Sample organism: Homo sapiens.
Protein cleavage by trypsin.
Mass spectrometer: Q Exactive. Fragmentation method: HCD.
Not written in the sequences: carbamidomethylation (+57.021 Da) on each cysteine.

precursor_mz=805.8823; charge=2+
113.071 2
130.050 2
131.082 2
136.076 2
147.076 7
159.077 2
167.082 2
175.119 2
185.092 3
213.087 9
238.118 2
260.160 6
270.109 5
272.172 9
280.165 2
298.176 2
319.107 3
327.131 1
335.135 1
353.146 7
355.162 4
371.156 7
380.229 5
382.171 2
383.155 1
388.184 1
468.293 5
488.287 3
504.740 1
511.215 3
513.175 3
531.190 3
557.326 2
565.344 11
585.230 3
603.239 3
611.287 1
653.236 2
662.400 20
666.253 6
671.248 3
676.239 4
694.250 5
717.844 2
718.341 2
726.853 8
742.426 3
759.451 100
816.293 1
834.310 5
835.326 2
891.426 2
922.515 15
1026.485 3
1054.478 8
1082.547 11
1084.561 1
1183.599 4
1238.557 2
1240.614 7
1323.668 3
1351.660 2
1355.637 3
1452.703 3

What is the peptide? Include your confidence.
GTPDGTCYPPPPVPR
Conf.: 99%
Also possible: -

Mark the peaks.
131.082 -> a2, 136.076 -> Imm-Y, 159.077 -> b2, 175.119 -> y1, 185.092 -> int(PD-CO), 213.087 -> int(PD), 238.118 -> b3-H2O, 270.109 -> int(PDG), 272.172 -> y2, 319.107 -> int(GTC), 353.146 -> b4-H2O, 371.156 -> b4, 380.229 -> y7++, 468.293 -> y4, 488.287 -> int(PPPPV), 511.215 -> b6-H2O, 531.190 -> int(PDGTC), 565.344 -> y5, 662.400 -> y6, 671.248 -> b7-H2O, 694.250 -> int(PDGTCY), 717.844 -> y13-H2O++, 718.341 -> y13-NH3++, 726.853 -> y13++, 742.426 -> y7-NH3, 759.451 -> y7, 834.310 -> b8-H2O, 922.515 -> y8, 1082.547 -> y9, 1183.599 -> y10, 1240.614 -> y11, 1355.637 -> y12, 1452.703 -> y13

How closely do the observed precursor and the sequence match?
Calculated m/z: 805.8852; error: -3.6 ppm.

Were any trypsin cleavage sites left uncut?
Zero.

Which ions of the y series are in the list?
y1, y2, y4, y5, y6, y7, y8, y9, y10, y11, y12 and y13.

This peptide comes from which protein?
Multifunctional protein CAD (CAD, P27708), residues 1883 to 1897.